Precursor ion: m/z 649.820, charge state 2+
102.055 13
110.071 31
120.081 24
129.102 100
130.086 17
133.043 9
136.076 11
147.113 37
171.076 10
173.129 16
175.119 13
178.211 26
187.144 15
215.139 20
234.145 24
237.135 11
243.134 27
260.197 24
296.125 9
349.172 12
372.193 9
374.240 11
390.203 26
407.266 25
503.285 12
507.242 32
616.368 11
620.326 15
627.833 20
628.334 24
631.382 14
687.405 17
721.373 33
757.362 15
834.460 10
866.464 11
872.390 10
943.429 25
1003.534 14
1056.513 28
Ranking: no confident match
Measured neutral mass: 1297.625 Da

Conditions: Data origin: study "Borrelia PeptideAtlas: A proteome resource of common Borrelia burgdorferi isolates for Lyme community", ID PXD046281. Species sampled: Borreliella burgdorferi. Recorded for this sample: run type: fraction series; strain: B31-5A4; extract: total proteome, high pH reversed-phase fractionation; fraction: fraction 12.